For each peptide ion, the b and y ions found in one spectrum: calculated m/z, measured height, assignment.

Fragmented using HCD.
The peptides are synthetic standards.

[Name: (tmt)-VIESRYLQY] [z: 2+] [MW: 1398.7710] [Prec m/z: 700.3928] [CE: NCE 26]
#Peak m/z, rel_int, Ion
310.140, 11, y2
329.239, 51, b1
407.753, 29, b5²⁺
442.323, 20, b2
545.827, 19, b7²⁺
571.365, 60, b3
609.856, 99, b8²⁺
829.420, 76, y6
958.463, 25, y7
1071.547, 100, y8
1090.646, 10, b7

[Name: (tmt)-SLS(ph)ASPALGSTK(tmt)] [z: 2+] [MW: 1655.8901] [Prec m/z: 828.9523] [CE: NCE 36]
#Peak m/z, rel_int, Ion
317.202, 74, b1
376.276, 100, y1
430.286, 26, b2
477.323, 21, y2
564.355, 13, y3
621.377, 39, y4
734.461, 18, y5
902.551, 34, y7
989.583, 11, y8
1060.620, 4, y9

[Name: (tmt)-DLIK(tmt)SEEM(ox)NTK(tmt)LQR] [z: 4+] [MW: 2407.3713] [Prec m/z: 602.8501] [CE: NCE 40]
#Peak m/z, rel_int, Ion
175.119, 100, y1
303.178, 11, y2
345.197, 75, b1
387.263, 25, y4²⁺
416.262, 11, y3
437.787, 5, y5²⁺
458.281, 45, b2
464.815, 44, b4²⁺
494.809, 22, y6²⁺
508.331, 24, b5²⁺
568.326, 2, y7²⁺
571.365, 29, b3
572.853, 56, b6²⁺
637.374, 53, b7²⁺
651.040, 4, y12³⁺
665.046, 4, b11³⁺
745.427, 9, b13³⁺
773.519, 4, y4

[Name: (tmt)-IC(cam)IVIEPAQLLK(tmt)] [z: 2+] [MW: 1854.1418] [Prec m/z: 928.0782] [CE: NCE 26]
#Peak m/z, rel_int, Ion
343.254, 38, b1
376.276, 37, y1
489.360, 15, y2
503.285, 20, b2
602.444, 13, y3
616.369, 35, b3
715.437, 47, b4
730.502, 6, y4
801.540, 3, y5
828.521, 46, b5
898.592, 100, y6
957.564, 91, b6
1027.635, 38, y7
1054.617, 2, b7
1140.719, 39, y8
1239.787, 28, y9
1253.713, 7, b9
1352.871, 10, y10
1366.797, 9, b10
1479.881, 12, b11
1512.902, 23, y11

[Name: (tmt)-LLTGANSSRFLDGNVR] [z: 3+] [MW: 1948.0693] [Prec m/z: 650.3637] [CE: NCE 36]
#Peak m/z, rel_int, Ion
175.119, 38, y1
274.187, 5, y2
343.254, 24, b1
388.230, 2, y3
445.252, 100, y4
456.338, 16, b2
532.286, 4, y9²⁺
557.386, 10, b3
560.279, 18, y5
565.330, 14, b9²⁺
575.802, 3, y10²⁺
614.407, 20, b4
638.864, 4, b10²⁺
668.342, 1, y12²⁺
673.363, 18, y6
685.445, 22, b5
695.406, 7, b11²⁺
696.853, 7, y13²⁺
747.376, 14, y14²⁺
752.920, 79, b12²⁺
781.430, 16, b13²⁺
799.488, 14, b6
803.918, 27, y15²⁺
820.431, 29, y7
838.452, 50, b14²⁺
886.520, 6, b7
887.986, 16, b15²⁺
973.552, 4, b8

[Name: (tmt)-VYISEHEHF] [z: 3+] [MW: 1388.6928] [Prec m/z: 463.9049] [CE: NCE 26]
#Peak m/z, rel_int, Ion
166.086, 28, y1
285.127, 16, y4²⁺
303.145, 16, y2
329.239, 22, b1
393.164, 7, y6²⁺
432.188, 6, y3
479.763, 10, b6²⁺
492.302, 100, b2
544.285, 12, b7²⁺
569.247, 18, y4
605.386, 34, b3
612.814, 34, b8²⁺
692.418, 12, b4
698.289, 13, y5
785.321, 43, y6
821.461, 21, b5
958.520, 6, b6
1087.562, 12, b7

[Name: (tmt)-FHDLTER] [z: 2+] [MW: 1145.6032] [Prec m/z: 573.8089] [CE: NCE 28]
#Peak m/z, rel_int, Ion
175.119, 43, y1
371.708, 3, b4²⁺
377.239, 15, b1
385.693, 3, y6²⁺
405.209, 3, y3
422.232, 3, b5²⁺
486.753, 9, b6²⁺
514.298, 9, b2
518.293, 100, y4
629.324, 96, b3
633.320, 9, y5
742.409, 8, b4
770.379, 21, y6
843.456, 5, b5
972.499, 27, b6

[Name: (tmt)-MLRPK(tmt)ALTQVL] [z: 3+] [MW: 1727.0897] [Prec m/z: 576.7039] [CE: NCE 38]
#Peak m/z, rel_int, Ion
132.102, 24, y1
231.170, 24, y2
315.702, 12, b3²⁺
361.211, 9, b1
474.295, 6, b2
542.857, 3, b5²⁺
578.375, 6, b6²⁺
630.396, 3, b3
634.917, 9, b7²⁺
684.450, 6, y10²⁺
685.441, 36, b8²⁺
727.449, 12, b4
749.471, 100, b9²⁺
799.005, 9, b10²⁺

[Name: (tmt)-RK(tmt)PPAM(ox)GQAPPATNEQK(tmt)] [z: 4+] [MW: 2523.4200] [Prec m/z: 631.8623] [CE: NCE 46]
#Peak m/z, rel_int, Ion
336.895, 4, b5³⁺
372.268, 10, b2²⁺
376.276, 100, y1
386.271, 11, b1
404.914, 4, b7³⁺
447.601, 49, b8³⁺
471.280, 36, b9³⁺
503.631, 4, b10³⁺
504.334, 67, y2
504.840, 14, b5²⁺
557.309, 3, y8²⁺
578.357, 6, b6²⁺
606.868, 17, b7²⁺
631.357, 3, b14³⁺
633.377, 28, y3
670.897, 83, b8²⁺
706.416, 71, b9²⁺
743.529, 7, b2
747.420, 17, y4
754.942, 4, b10²⁺
848.468, 11, y5
919.505, 4, y6
1016.557, 4, y7
1155.707, 3, b6

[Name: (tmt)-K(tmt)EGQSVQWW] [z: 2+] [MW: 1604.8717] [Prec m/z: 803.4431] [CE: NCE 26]
#Peak m/z, rel_int, Ion
205.097, 3, y1
391.176, 7, y2
451.279, 2, b4²⁺
494.795, 5, b5²⁺
519.235, 3, y3
544.329, 13, b6²⁺
587.428, 3, b1
608.359, 100, b7²⁺
701.398, 68, b8²⁺
716.471, 3, b2
773.492, 1, b3
901.551, 3, b4
988.583, 5, b5
1087.651, 15, b6
1215.710, 21, b7
1401.789, 1, b8

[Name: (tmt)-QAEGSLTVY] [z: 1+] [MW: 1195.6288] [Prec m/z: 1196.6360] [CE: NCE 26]
#Peak m/z, rel_int, Ion
358.229, 19, b1
429.266, 16, b2
558.308, 38, b3
615.330, 15, b4
702.362, 40, b5
815.446, 65, b6
839.415, 2, y8
916.494, 93, b7
1015.562, 100, b8

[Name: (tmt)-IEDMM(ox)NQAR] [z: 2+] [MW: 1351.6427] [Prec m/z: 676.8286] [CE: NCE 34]
#Peak m/z, rel_int, Ion
175.119, 59, y1
246.156, 7, y2
343.254, 33, b1
374.215, 6, y3
472.297, 26, b2
488.258, 5, y4
587.324, 100, b3
718.364, 27, b4
766.333, 26, y6
865.400, 11, b5
1010.403, 7, y8
1107.501, 4, b7